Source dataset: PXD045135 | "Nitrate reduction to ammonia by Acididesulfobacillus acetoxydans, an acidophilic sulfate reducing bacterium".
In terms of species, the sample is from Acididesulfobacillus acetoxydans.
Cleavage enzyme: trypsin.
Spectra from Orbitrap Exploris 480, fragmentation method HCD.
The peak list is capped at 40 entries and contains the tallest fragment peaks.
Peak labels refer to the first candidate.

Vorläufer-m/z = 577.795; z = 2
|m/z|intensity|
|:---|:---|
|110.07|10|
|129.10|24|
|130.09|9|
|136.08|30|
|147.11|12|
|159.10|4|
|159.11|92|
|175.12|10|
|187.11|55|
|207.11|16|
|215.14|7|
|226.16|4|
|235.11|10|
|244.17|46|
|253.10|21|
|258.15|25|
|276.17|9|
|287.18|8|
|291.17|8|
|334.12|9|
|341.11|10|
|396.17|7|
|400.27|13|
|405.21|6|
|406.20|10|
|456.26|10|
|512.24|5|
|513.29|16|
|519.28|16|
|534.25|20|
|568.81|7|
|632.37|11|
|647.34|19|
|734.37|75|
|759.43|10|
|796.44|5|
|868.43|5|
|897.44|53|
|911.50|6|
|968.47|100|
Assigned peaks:
- 175.12: y1
- 276.17: y2
- 405.21: y3
- 534.25: y4
- 647.34: y5
- 734.37: y6
- 897.44: y7
- 968.47: y8
- 187.11: b2
- 258.15: b3
- 159.11: a2
- 207.11: int AY-CO
- 235.11: int AY
- 136.08: Y immonium
Best hit: SVAYSIEETR
Confidence in the match: 99%
Monoisotopic mass: 1153.5615 Da; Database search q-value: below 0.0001; Protein's organism: Acididesulfobacillus acetoxydans